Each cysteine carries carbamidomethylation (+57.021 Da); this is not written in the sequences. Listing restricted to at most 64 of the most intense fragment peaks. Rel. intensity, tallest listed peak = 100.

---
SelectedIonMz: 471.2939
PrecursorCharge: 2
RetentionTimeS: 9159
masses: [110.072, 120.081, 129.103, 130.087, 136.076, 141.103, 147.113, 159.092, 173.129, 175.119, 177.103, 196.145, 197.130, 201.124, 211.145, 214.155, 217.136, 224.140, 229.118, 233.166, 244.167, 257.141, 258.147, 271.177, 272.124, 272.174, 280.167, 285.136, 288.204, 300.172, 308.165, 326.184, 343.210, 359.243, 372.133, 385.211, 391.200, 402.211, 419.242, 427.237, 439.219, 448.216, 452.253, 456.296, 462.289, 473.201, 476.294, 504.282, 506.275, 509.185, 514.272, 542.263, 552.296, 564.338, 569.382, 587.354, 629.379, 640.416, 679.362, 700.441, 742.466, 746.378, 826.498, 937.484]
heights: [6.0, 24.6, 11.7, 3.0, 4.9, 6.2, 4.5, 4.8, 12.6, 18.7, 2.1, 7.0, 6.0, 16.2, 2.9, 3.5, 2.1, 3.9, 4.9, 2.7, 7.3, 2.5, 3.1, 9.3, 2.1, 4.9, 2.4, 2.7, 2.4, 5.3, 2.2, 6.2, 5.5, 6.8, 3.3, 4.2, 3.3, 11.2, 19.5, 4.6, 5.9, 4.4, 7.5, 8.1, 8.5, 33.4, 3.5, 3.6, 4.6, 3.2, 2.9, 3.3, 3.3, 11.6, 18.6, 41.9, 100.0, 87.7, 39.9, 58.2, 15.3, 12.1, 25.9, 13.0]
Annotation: 175.119 = y1, 214.155 = a2, 224.140 = b2-H2O, 359.243 = y3, 452.253 = b4-H2O, 462.289 = precursor-H2O^2, 587.354 = y5, 700.441 = y6
Proposed peptide: QLLDILAR
Posterior probability: 90%
PTMs: none
Calculated mass: 940.5706 Da
Intensity explained: 19%
Bonds covered: 4 of 7
Protein: AT hook motif-containing protein (BN1205_093380, A0A125YFW2)
Protein positions: 2163-2170
Taxon: Toxoplasma gondii
Precursor neutral mass: 940.573 Da
Residues the ladder does not order: Q1-L2, D4-I5, L6-A7
Probably co-isolated: IWALLPAR/2 at m/z 470.29, with 300.172 = b2, 343.210 = y3, 456.296 = y4, 640.416 = y6, 826.498 = y7

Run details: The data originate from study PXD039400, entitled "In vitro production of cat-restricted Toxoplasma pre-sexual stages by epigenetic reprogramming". The study covers Homo sapiens and Toxoplasma gondii RH. Conditions of this sample: strain: RH AP2XII-1 mAID / AP2XI-2 mAID; material: infected human foreskin fibroblast cells; genotype: AP2XII-1 and AP2XI-2 conditional double knockdown (auxin-inducible degron); treatment: indole-3-acetic acid (AP2 depletion); time: 48 h; medium: DMEM with 10% fetal bovine serum. Protein digestion was performed with trypsin. Acquisition instrument: Q Exactive HF.